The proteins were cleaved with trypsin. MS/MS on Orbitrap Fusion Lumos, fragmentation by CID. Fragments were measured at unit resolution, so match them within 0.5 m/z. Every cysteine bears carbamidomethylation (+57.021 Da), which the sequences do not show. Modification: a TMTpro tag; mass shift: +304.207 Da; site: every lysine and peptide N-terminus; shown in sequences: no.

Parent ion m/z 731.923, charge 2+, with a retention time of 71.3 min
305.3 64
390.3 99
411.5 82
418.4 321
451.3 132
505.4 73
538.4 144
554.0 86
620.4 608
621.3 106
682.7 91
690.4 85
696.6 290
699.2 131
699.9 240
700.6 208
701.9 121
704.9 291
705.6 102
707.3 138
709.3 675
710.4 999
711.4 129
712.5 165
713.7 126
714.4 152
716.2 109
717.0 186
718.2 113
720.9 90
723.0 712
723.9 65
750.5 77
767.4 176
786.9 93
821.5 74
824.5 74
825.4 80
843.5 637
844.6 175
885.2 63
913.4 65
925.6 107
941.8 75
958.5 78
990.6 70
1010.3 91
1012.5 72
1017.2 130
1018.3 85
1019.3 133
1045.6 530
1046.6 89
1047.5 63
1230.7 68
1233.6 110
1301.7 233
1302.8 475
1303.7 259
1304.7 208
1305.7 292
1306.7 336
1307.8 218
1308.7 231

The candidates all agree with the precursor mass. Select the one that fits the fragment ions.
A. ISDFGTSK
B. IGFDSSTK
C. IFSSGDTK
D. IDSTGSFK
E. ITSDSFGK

(A)

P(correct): 0.99
Annotated peaks: y1 451.3, y2 538.4, y4 696.6, y5 843.5, y6 958.5, y7 1045.6, b1 418.4, b2 505.4, b3 620.4, b4 767.4, b5 824.5, b6 925.6, b7 1012.5, y5-H2O 825.4, a1 390.3, parent-H2O++ 723.0, b3 iso1 621.3, y5 iso1 844.6, y7 iso1 1046.6